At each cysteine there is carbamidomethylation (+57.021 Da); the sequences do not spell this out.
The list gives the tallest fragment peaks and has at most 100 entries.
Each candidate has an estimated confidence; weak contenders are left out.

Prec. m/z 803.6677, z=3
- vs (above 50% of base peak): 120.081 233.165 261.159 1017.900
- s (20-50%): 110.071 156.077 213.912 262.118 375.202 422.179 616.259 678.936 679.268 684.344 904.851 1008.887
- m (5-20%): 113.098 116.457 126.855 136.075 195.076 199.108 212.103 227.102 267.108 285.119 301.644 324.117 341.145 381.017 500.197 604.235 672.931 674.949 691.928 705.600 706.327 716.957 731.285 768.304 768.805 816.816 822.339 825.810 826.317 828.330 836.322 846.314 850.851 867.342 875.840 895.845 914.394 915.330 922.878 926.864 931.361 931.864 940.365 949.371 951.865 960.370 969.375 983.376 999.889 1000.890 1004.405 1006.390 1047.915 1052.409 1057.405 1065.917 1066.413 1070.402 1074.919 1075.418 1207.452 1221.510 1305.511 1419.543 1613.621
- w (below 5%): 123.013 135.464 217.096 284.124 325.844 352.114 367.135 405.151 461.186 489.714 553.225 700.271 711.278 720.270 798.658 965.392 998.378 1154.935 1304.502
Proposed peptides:
  IFNPEGTDAEQHSHDDGHHEH	99%
Elemental formula: C100H137N33O38
Calculated mass: 2407.9802 Da
Mass error: +0.4 ppm
Backbone bonds with an ion: 15 of 20
Peptide ends: one end was not made by the enzyme
Stretches of unproven order: I1-F2, G6-T7, A9-Q11, G17-H18
Labelled peaks:
110.07	imm. H
120.08	imm. F
156.08	y1+
199.11	PE-CO internal
212.10	NP internal
227.10	PE internal
233.17	a2+
261.16	b2+
262.12	FN internal
267.11	y2-H2O+
284.12	PEG internal
285.12	y2+
341.15	NPE internal
375.20	b3+
422.18	y3+
461.19	GHHE internal
500.20	PEGTD internal
604.24	y10++
616.26	y5+
678.94	y18+++
679.27	y18+++ M+1
731.29	y6+
768.30	y13++
768.81	y13++ M+1
816.82	y14-H2O++
825.81	y14++
826.32	y14++ M+1
846.31	y7+
867.34	y15-H2O++
895.85	y16-H2O++
904.85	y16++
960.37	y17-H2O++
969.38	y17++
983.38	y8+
1008.89	y18-H2O++
1017.90	y18++
1065.92	y19-H2O++
1066.41	y19-NH3++
1070.40	y9+
1074.92	y19++
1075.42	y19++ M+1
1207.45	y10+

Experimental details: The sample was taken from Xenopus laevis. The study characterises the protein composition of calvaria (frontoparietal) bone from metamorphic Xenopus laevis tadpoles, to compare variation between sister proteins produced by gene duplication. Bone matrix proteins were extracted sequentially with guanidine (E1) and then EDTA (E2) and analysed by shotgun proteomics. Recorded for this sample: material: calvaria bone (frontoparietal); time: stage NF60 (metamorphic tadpole). Protease: trypsin. The peptide ions were fragmented by HCD; the mass spectrometer was Q Exactive HF-X.